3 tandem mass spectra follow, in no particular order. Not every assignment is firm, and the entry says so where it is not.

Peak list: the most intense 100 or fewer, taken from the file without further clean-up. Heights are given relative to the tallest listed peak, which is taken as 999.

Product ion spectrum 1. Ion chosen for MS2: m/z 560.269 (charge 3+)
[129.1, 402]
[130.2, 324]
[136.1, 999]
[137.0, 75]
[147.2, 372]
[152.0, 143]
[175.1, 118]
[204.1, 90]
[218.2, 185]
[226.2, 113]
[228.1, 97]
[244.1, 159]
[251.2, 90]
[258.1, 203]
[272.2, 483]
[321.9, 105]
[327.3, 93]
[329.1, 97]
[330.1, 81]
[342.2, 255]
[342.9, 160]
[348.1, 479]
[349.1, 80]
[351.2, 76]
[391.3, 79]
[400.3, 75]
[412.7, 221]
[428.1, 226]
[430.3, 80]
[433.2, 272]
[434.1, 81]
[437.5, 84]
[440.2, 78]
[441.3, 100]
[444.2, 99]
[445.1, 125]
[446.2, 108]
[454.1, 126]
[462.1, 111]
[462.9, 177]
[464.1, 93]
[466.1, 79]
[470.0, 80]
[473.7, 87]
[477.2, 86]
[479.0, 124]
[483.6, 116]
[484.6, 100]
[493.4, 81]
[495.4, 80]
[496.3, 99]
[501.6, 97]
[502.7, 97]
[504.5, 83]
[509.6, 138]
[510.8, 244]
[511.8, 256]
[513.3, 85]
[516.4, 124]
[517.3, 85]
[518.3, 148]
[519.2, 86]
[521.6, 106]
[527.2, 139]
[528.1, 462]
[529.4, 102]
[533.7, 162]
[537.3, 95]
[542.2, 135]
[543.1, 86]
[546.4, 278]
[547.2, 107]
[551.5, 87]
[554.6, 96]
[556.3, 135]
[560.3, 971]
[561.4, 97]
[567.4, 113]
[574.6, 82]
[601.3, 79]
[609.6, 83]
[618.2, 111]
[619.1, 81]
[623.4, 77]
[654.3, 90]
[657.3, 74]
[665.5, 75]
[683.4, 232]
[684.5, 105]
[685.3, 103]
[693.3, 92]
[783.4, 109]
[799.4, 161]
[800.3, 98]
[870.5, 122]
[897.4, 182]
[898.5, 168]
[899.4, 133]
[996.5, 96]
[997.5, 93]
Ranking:
1) RT(+79.97)STQENVHLSQAK (prob. 70%)
2) RTS(+79.97)TQENVHLSQAK (prob. 15%)
3) RTST(+79.97)QENVHLSQAK (prob. 10%)
These differ only in where the modification sits.
Marked peaks (top candidate):
129.1  a1+ or y1-H2O+
147.2  y1+
218.2  y2+
400.3  b7-H3PO4++
433.2  y4+
434.1  y4+ M+1
513.3  y9++
518.3  b9-H3PO4++
546.4  y5+
547.2  y5+ M+1
556.3  b5-H3PO4+
567.4  b9++
654.3  b5+
665.5  y6-H2O+
683.4  y6+
684.5  y6+ M+1
783.4  b6+
799.4  b7-H3PO4+
800.3  b7-H3PO4+ M+1
897.4  b7+
996.5  b8+

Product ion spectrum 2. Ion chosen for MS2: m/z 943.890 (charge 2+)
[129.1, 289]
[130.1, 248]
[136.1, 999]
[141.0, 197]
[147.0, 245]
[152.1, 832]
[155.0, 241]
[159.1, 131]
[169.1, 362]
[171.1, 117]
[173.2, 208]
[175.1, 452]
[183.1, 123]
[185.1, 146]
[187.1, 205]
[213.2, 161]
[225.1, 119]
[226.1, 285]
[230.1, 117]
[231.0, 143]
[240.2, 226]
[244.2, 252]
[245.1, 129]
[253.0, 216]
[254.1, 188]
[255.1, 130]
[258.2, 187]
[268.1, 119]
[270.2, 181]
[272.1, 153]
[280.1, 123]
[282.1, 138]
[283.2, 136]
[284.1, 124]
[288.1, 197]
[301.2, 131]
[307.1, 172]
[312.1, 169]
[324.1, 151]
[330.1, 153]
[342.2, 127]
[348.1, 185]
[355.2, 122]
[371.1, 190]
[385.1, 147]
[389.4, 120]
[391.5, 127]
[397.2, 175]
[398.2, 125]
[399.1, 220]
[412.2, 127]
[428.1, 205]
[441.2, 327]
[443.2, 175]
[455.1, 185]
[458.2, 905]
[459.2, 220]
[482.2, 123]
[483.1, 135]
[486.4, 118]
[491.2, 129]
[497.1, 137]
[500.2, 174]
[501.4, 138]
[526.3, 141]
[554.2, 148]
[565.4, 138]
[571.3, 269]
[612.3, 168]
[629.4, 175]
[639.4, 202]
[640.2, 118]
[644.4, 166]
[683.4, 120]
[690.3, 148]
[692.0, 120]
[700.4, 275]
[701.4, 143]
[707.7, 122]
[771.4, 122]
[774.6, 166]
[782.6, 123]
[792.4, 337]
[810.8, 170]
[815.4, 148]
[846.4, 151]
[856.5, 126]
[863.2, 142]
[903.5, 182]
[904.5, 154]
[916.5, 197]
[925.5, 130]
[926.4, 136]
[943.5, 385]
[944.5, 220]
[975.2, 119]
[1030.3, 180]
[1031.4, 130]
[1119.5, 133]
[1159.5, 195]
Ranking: not identified

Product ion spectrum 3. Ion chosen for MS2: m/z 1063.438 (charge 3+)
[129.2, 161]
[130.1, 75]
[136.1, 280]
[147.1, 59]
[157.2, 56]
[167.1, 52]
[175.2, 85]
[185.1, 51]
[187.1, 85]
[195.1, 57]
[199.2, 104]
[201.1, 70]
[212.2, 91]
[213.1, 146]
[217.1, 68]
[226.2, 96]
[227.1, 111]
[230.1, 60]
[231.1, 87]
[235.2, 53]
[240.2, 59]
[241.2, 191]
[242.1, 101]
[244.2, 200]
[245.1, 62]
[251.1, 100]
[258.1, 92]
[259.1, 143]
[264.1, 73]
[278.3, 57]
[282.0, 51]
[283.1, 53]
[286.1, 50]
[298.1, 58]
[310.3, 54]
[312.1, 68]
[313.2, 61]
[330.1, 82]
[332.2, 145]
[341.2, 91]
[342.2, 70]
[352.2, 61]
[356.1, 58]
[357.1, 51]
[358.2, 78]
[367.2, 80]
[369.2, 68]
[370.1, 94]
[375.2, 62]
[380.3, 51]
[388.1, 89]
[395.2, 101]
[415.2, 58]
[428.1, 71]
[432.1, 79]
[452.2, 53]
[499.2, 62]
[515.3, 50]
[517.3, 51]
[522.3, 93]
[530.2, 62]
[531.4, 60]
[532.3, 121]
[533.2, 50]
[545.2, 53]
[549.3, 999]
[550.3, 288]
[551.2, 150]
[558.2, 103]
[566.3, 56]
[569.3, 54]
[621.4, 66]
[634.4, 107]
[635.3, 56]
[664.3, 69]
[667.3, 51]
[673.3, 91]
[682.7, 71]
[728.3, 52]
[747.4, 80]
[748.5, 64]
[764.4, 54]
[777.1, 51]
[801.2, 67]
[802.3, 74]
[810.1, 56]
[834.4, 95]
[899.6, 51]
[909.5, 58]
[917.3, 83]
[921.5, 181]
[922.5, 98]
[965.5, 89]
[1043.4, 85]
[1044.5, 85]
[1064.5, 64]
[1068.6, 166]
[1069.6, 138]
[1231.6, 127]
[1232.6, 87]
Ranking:
1) SAVHYDEDS(+79.97)GSEEETLQYFSAVDPNYR (prob. 60%)
2) SAVHYDEDSGS(+79.97)EEETLQYFSAVDPNYR (prob. 20%)
3) SAVHYDEDSGSEEET(+79.97)LQYFSAVDPNYR (prob. 20%)
These differ only in where the modification sits.
Marked peaks (top candidate):
136.1  imm Y
157.2  y1-H2O+
175.2  y1+
230.1  a3+
240.2  b3-H2O+
258.1  b3+
395.2  b4+
452.2  y3+
522.3  b10-H3PO4++
532.3  y4-NH3+
533.2  y4-NH3+ M+1
549.3  y4+
550.3  y4+ M+1
558.2  b5+
664.3  y5+
673.3  b6+
802.3  b7+
810.1  b15-H3PO4++
834.4  y7+
917.3  b8+
921.5  y8+
922.5  y8+ M+1
1043.4  b10-H3PO4+
1068.6  y9+
1069.6  y9+ M+1
1231.6  y10+
1232.6  y10+ M+1

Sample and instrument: The sample is from Mus musculus. The peptides were measured on Orbitrap Fusion Lumos. Fragment masses are of low resolution, good to about 0.5 m/z.